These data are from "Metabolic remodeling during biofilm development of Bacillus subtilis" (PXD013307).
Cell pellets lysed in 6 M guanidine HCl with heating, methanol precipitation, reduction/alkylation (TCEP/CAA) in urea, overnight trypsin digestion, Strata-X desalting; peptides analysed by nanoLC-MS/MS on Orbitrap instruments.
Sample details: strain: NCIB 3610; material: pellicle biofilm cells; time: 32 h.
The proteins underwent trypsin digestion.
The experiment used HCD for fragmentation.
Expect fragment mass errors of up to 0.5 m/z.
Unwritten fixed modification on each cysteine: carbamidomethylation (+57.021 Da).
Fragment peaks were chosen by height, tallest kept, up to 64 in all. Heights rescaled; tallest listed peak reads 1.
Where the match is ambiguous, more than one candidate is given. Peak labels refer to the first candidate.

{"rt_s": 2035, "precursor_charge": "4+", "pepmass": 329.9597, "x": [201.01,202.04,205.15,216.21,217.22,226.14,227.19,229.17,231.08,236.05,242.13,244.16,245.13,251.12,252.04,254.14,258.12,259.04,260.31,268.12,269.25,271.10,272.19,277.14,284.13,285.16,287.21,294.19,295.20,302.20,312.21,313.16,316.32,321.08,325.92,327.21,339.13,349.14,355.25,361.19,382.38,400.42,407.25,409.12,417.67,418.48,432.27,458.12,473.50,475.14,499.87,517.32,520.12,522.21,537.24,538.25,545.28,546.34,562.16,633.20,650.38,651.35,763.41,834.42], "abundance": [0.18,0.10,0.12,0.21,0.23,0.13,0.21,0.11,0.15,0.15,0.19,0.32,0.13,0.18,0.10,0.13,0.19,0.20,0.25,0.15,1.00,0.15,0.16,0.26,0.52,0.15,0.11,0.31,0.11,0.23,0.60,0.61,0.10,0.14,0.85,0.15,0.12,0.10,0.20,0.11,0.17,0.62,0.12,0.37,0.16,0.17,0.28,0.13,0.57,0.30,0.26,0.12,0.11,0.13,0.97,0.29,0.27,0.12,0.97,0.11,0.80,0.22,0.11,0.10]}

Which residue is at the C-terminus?
It is lysine (K).

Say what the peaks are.
537.24 y4 or b10(2+), 650.38 y5, 400.42 y3, 284.13 b3, 244.16 y2, 651.35 y5+i, 355.25 b4, 382.38 y6(2+), 417.67 y7(2+), 327.21 a4, 226.14 y2-18, 517.32 y9(2+), 763.41 y6 or b8-17, 834.42 y7

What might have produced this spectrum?
LGIAQAILHRPK
Certainty: 0.99
Other candidates: n/a